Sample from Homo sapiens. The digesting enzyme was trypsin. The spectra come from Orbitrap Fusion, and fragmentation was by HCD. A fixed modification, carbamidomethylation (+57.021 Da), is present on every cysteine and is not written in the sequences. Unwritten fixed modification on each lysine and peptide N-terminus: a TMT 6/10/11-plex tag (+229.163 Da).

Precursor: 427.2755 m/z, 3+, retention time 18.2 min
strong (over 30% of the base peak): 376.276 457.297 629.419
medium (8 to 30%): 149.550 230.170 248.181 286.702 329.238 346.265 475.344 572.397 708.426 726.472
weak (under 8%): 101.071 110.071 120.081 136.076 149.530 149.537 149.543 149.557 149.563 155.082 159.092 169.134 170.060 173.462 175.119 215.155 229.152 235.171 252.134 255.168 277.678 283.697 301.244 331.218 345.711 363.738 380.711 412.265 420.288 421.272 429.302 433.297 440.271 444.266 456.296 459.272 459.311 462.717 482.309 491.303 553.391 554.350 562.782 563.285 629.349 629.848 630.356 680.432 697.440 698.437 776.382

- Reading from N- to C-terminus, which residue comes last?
  K = lysine.

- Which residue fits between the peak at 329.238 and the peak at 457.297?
  The gap equals 128.059 and corresponds to glutamine (Q), which has a residue mass of 128.059.

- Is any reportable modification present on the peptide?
  None to report.

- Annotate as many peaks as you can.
  y1: 376.28
y2: 475.34
y3: 572.40
y3++: 286.70
y4: 629.42
y5: 726.47
y5++: 363.74
y6++: 412.27
b1: 329.24
b2: 457.30
b3: 554.35
b5: 708.43
b2-NH3: 440.27
a1: 301.24
a2: 429.30
a5: 680.43
precursor-H2O+++: 421.27
internal PG: 155.08
internal PPG: 252.13
imm(Q): 101.07
cleaved tag: 230.17

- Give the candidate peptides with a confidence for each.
  - VQPPGPVK - 99%

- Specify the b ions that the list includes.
  b1, b2, b3 and b5.